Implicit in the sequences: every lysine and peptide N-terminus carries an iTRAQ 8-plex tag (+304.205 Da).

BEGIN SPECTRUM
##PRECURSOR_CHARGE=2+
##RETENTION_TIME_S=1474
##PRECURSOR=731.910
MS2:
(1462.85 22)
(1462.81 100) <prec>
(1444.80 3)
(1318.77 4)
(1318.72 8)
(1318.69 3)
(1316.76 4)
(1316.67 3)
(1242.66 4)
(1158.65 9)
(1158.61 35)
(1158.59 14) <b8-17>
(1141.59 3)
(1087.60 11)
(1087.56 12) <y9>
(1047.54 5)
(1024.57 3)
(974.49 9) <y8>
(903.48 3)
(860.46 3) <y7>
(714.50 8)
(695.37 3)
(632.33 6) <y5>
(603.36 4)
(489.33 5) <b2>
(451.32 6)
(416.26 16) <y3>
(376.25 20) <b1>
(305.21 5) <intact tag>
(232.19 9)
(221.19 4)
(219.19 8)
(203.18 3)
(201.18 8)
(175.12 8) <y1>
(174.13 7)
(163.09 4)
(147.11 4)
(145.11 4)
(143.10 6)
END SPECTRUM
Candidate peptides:
1. ALNEVTDQIR - high, 99%
Modified residues: only the fixed ones; Calculated monoisotopic mass: 1461.8094 Da; Cleavages seen: 6 of 9; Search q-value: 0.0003; Protein match: Small ribosomal subunit protein uS10 (rps10p, A0A097QW71); Taxon: Thermococcus eurythermalis; Neutral mass: 1461.805 Da; Order not shown by the fragments: E4-V5, T6-D7, Q8-I9

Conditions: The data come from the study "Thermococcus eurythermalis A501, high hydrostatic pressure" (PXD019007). Organism: Thermococcus eurythermalis. Sample details: strain: A501; material: cells; medium: Thermococcales rich medium; genome: CP008887-CP008888. Proteins were proteolysed with trypsin. Which instrument? TripleTOF 5600.